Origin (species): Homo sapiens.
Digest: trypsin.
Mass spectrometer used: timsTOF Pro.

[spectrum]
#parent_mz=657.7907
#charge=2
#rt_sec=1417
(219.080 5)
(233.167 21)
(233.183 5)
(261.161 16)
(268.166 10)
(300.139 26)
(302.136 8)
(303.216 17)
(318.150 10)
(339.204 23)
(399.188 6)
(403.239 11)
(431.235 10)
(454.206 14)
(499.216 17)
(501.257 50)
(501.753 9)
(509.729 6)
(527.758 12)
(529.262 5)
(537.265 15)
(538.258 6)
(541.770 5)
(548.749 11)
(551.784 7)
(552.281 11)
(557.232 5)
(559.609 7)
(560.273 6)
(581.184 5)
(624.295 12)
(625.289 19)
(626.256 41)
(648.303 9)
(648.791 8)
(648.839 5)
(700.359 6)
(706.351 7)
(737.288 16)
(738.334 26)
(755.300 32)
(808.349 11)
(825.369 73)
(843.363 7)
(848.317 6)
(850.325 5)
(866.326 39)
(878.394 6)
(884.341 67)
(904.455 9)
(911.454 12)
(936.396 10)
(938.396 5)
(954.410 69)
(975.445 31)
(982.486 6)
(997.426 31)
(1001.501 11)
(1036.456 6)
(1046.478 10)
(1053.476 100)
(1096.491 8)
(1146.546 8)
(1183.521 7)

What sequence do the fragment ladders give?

For precursor m/z 657.7907 and charge 2+: neutral mass 1313.567 Da.

y ladder as read from the C-terminus, with water plus a proton (19.018) as the base:
y2 303.216: +284.198 = a gap consistent with K + R
y3 454.206: +150.990 = C(+47.98)
y5 626.256: +172.050 = a gap consistent with D + G
y6 755.300: +129.044 = E
y7 884.341: +129.041 = E
y8 997.426: +113.085 = L/I
y9 1096.491: +99.065 = V
y10 1183.521: +87.030 = S
From the last y ion up to MH+: 131.05 = M

The b series is read from the N-terminus and starts from a proton (1.007):
b2 219.080: +218.073 = a gap consistent with A + M(+15.99), or M + S
b3 318.150: +99.070 = V
b4 431.235: +113.085 = L/I
b5 560.273: +129.038 = E

Together the steps give MSVLEE[172.050 Da]C[Trioxidation][284.198 Da], with each open stretch written as its mass. Any L could be I.

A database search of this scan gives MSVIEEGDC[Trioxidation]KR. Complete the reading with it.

172.050 Da is GD, whose residues add up to 172.048.
284.198 Da is KR, whose residues add up to 284.196.
Whole peptide: calculated 1313.559 Da, measured 1313.567.

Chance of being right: 0.90
Peak identities: 884.34 y7+, 626.26 y5+, 866.33 y7-H2O+, 755.30 y6+, 997.43 y8+, 300.14 b3-H2O+, 499.22 y8++, 303.22 y2+, 737.29 y6-H2O+, 454.21 y3+, 548.75 y9++, 403.24 a4+, 431.24 b4+, 318.15 b3+, 648.79 precursor-H2O++, 1096.49 y9+, 1183.52 y10+, 843.36 b8-H2O+, 560.27 b5+, 219.08 b2+